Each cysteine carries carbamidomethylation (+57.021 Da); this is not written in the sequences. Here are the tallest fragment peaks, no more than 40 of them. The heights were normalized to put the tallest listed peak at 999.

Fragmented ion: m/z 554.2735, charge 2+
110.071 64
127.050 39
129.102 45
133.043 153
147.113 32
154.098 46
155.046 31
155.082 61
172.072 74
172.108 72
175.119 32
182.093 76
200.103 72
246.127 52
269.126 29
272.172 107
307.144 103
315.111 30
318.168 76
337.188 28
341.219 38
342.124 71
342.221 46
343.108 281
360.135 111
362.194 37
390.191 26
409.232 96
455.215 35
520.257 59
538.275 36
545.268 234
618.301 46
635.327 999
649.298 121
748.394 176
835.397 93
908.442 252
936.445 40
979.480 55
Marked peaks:
- 175.119: y1 +R
- 272.172: y2 +P
- 409.232: y3 +H
- 538.275: y4 +E
- 635.327: y5 +P
- 318.168: y5 2+
- 908.442: y7 +CI
- 979.480: y8 +A
- 200.103: b2 +QA
- 360.135: b3 +C
- 618.301: y5-NH3
- 182.093: b2-H2O
- 342.124: b3-H2O
- 343.108: b3-NH3
- 172.108: a2
- 545.268: prec-H2O 2+
- 110.071: immonium H
- 133.043: immonium C(cam)
Candidates:
1. QACIPEHPR, probability 0.99
Modifications: only the fixed ones
Precursor error: +3.0 ppm
Share of listed intensity explained: 70%
Bond coverage: 8 of 8
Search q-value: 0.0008
Organism: Danio rerio
Observed mass: 1106.532 Da
Order not fixed by the main ion series: none

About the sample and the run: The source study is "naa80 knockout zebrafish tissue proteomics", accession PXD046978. The biological source of the sample is Danio rerio. Recorded for this sample: material: gut; genotype: wild type. Protease: trypsin. These are HCD spectra acquired on Orbitrap Exploris 480.